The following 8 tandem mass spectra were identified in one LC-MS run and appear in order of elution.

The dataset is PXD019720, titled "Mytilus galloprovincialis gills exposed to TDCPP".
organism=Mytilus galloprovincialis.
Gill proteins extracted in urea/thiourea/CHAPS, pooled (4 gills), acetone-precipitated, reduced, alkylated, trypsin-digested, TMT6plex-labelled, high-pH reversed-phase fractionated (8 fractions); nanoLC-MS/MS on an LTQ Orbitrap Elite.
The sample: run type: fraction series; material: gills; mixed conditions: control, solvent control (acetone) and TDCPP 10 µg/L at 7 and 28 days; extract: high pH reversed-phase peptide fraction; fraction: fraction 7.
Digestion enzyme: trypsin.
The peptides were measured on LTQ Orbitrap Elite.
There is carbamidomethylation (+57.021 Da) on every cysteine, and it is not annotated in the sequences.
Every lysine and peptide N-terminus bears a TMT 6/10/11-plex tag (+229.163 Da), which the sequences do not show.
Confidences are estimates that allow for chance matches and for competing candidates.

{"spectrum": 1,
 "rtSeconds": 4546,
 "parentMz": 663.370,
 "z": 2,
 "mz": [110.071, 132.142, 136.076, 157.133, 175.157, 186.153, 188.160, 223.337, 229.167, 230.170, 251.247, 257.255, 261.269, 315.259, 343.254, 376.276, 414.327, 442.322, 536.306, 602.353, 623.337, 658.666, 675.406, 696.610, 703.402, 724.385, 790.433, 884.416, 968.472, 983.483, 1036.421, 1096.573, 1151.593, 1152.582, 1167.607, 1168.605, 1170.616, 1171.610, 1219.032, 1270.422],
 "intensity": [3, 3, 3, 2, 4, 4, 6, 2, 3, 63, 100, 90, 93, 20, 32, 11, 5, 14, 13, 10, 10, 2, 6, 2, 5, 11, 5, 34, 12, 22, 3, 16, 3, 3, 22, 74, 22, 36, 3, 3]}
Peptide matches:
* LVCTSCK | 0.99
Modifications: only the fixed ones; Chemical formula: C50[13C]8H102N12[15N]2O16S2; Residues the ladder does not order: none
Annotated peaks: whole tag = 230.170, y5 = 884.416, b1 = 343.254, y6 = 983.483, a1 = 315.259, b2 = 442.322, y2 = 536.306, y4 = 724.385, y1 = 376.276, y3 = 623.337, b3 = 602.353, a4 = 675.406, b5 = 790.433, b4 = 703.402, a2 = 414.327

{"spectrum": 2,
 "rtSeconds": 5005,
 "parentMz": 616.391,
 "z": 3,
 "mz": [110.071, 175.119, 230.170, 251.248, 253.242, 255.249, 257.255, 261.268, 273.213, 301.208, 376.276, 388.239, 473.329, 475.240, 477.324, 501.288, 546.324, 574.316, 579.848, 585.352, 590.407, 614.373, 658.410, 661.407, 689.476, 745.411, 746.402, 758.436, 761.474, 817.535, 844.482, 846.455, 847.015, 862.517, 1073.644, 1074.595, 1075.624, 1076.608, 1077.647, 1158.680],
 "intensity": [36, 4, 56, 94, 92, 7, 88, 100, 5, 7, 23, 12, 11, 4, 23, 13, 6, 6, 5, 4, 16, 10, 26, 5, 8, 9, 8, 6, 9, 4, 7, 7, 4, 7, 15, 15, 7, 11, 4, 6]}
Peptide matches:
* NKETVQVITK | 0.90
Modifications: only the fixed ones; Chemical formula: C74[13C]12H150N17[15N]3O23; Residues the ladder does not order: N1-V5
Annotated peaks: whole tag = 230.170, y1 = 376.276, y2 = 477.324, y3 = 590.407, y4 = 689.476, b6 = 1158.680, b6++ = 579.848, y5 = 817.535

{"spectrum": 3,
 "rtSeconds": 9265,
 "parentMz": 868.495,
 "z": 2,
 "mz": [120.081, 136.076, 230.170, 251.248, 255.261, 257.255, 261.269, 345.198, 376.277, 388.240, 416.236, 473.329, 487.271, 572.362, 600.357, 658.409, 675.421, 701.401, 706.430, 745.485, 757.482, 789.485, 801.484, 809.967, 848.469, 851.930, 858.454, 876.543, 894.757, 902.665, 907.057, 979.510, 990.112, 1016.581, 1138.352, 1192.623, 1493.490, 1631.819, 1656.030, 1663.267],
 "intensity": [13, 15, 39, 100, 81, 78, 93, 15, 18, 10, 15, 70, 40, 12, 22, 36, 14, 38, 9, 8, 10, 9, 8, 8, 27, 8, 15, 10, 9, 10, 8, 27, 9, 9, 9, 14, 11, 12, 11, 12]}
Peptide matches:
* DAALTFMVGGAPK | 0.99
Modifications: only the fixed ones; Chemical formula: C73[13C]8H132N16[15N]2O21S; Residues the ladder does not order: none
Annotated peaks: y2 = 473.329, b3 = 487.271, whole tag = 230.170, b5 = 701.401, y5 = 658.409, b7 = 979.510, b6 = 848.469, b4 = 600.357, y1 = 376.277, b1 = 345.198, b2 = 416.236, b10 = 1192.623, imm. F = 120.081, a4 = 572.362, y6 = 757.482, a2 = 388.240

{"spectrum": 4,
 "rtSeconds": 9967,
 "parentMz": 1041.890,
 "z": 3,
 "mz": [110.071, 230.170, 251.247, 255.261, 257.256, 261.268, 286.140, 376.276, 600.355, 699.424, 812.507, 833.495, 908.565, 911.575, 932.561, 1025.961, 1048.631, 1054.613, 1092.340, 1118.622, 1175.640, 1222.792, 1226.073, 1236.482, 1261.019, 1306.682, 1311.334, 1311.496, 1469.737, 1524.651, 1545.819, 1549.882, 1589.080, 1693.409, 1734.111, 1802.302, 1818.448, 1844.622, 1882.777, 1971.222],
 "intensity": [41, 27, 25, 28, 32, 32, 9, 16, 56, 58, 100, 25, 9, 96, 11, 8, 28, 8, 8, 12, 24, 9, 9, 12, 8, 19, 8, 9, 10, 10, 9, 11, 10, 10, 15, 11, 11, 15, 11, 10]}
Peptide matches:
* IAADVIVHPTSSSFYMGGEVGSAIEK | 0.90
Modifications: only the fixed ones; Chemical formula: C134[13C]8H225N31[15N]2O43S; Residues the ladder does not order: I1-D4, P9-F14, G18-E19, G21-E25
Annotated peaks: b6 = 812.507, b7 = 911.575, b5 = 699.424, b4 = 600.355, imm. H = 110.071, b8 = 1048.631, whole tag = 230.170, y6 = 833.495, y10 = 1175.640, y11 = 1306.682, y1 = 376.276, y9 = 1118.622, y7 = 932.561, y12 = 1469.737, int(ADV) = 286.140

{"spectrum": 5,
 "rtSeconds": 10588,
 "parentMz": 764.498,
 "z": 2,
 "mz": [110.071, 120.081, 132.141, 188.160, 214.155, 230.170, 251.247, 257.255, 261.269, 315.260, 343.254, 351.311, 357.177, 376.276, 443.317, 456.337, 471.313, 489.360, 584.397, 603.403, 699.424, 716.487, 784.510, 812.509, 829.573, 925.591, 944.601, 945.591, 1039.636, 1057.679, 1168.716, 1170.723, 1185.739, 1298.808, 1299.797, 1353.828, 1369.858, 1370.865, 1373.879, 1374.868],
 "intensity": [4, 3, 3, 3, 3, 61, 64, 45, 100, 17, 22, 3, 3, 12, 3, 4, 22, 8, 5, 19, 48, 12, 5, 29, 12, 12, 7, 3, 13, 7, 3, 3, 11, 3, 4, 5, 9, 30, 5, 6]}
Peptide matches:
* IQIDLINLK | 0.99
Modifications: only the fixed ones; Chemical formula: C65[13C]8H128N14[15N]2O18; Residues the ladder does not order: none
Annotated peaks: whole tag = 230.170, b4 = 699.424, b5 = 812.509, b1 = 343.254, b2 = 471.313, y3 = 603.403, a1 = 315.260, b7 = 1039.636, b6 = 925.591, y1 = 376.276, y5 = 829.573, y4 = 716.487, y8 = 1185.739, y2 = 489.360, y7 = 1057.679, y6 = 944.601, b3 = 584.397, a5 = 784.510, y8-NH3 = 1168.716, int(QID) = 357.177, a2 = 443.317

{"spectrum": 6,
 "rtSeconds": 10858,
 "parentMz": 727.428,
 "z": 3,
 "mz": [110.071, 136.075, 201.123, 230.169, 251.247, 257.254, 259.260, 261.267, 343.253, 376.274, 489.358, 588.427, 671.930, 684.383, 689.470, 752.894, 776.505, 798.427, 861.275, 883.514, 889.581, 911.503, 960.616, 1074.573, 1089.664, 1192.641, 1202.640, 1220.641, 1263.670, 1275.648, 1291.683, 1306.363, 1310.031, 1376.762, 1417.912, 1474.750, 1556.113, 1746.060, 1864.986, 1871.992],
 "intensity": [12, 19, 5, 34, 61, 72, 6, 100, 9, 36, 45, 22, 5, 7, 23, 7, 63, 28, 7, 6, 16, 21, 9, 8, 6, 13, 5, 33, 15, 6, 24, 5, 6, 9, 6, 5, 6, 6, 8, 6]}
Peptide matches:
* ISRDNLYEAISTVLK | 0.99
Modifications: only the fixed ones; Chemical formula: C92[13C]8H168N22[15N]2O29; Residues the ladder does not order: S2-Y7
Annotated peaks: y5 = 776.505, y2 = 489.358, y1 = 376.274, whole tag = 230.169, b8 = 1220.641, b5-NH3 = 798.427, b9 = 1291.683, y4 = 689.470, y3 = 588.427, b6-NH3 = 911.503, imm. Y = 136.075, y6 = 889.581, a8 = 1192.641, y7 = 960.616, b1 = 343.253, b7-NH3 = 1074.573, b4-NH3 = 684.383, y8 = 1089.664, int(IS) = 201.123, b11-NH3 = 1474.750, b8-H2O = 1202.640

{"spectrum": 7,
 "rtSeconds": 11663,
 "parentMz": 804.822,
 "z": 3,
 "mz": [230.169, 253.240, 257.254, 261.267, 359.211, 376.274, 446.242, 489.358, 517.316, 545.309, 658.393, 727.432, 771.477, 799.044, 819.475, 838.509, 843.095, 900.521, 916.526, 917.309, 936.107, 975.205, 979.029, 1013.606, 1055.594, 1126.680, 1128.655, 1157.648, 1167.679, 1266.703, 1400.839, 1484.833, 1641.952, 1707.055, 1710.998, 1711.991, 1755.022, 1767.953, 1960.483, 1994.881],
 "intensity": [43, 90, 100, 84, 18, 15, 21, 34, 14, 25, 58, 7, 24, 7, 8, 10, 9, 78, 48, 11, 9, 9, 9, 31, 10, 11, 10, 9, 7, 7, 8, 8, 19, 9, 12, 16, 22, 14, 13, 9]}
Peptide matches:
* ESVLIEILLTRPNTDIK | 0.99
Modifications: only the fixed ones; Chemical formula: C103[13C]8H192N24[15N]2O32; Residues the ladder does not order: L9-R11, N13-D15
Annotated peaks: b6 = 900.521, b4 = 658.393, y6 = 916.526, whole tag = 230.169, y2 = 489.358, b7 = 1013.606, b3 = 545.309, b5 = 771.477, b2 = 446.242, y12 = 1641.952, b1 = 359.211, y1 = 376.274, a3 = 517.316, b8 = 1126.680, y7-NH3 = 1055.594, y5 = 819.475

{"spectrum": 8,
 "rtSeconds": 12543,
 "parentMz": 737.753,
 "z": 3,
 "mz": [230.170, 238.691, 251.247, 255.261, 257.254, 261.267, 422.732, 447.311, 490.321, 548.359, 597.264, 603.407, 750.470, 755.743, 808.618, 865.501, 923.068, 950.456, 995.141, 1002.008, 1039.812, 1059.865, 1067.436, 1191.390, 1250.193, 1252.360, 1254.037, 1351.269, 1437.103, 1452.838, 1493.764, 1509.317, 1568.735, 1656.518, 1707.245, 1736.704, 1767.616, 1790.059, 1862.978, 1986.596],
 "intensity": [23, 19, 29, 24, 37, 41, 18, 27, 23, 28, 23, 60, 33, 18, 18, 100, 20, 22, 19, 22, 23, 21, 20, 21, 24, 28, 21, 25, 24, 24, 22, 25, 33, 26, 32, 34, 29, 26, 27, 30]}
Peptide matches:
* IFIFDLDSNLGQATAK | 0.90
Modifications: only the fixed ones; Chemical formula: C96[13C]8H165N21[15N]2O29; Residues the ladder does not order: I1-F2, L6-A13, A15-K16
Annotated peaks: b5 = 865.501, b3 = 603.407, b4 = 750.470, y3 = 548.359, y2 = 447.311, b2 = 490.321, whole tag = 230.170